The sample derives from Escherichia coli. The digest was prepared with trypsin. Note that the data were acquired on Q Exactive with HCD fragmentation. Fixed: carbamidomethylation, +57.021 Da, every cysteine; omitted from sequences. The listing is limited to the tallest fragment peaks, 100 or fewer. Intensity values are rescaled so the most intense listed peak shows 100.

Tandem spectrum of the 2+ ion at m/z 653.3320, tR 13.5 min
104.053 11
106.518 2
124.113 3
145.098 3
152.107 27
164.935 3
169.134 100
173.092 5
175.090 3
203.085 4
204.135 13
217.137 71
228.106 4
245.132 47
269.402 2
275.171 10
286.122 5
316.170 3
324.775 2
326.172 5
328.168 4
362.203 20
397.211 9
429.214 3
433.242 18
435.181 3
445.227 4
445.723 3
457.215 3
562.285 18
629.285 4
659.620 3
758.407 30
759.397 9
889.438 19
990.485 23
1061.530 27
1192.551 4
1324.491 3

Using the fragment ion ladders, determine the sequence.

The precursor is at m/z 653.3320, its charge is 2+, and its neutral mass is 1304.649 Da.

Stepping through the y ions from the C-terminus, beginning from water plus a proton (19.018):
y2 204.135: +185.117 = perhaps G + K (order unknown)
y3 275.171: +71.036 = A
y4 362.203: +87.032 = S
y5 433.242: +71.039 = A
y6 562.285: +129.043 = E
y ion 758.407: +196.122 = perhaps P + V (order unknown)
y ion 889.438: +131.031 = M
y ion 990.485: +101.047 = T
y ion 1061.530: +71.045 = A
y ion 1192.551: +131.021 = M
From the end of the y ladder to the whole peptide (MH+): 113.11 = L/I

b ladder, read from the N-terminal end, beginning with a proton (1.007):
b2 245.132: +244.125 = perhaps F + P, or L/I + M (order unknown)
b3 316.170: +71.038 = A

Sequence with mass gaps: LMATM[196.122 Da]EASA[185.117 Da]. Read L as L or I.

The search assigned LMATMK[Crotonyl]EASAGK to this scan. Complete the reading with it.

- K[Crotonyl]: calculated 196.121, observed 196.122
- GK: calculated 185.116, observed 185.117
The whole peptide comes to 1304.647 Da, against 1304.649 measured.

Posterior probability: 0.99
Marked peaks:
- 204.135: y2
- 275.171: y3
- 362.203: y4
- 433.242: y5
- 562.285: y6
- 758.407: y7
- 889.438: y8
- 445.227: y8²⁺
- 990.485: y9
- 1061.530: y10
- 1192.551: y11
- 245.132: b2
- 316.170: b3
- 217.137: a2
- 145.098: int(AT-CO)
- 173.092: int(AT)
- 175.090: int(MA-CO)
- 203.085: int(MA)
- 326.172: int(K[Crotonyl]E)
- 328.168: int(MK[Crotonyl])
- 397.211: int(K[Crotonyl]EA)
- 429.214: int(TMK[Crotonyl])
- 457.215: int(MK[Crotonyl]E)
- 104.053: imm. M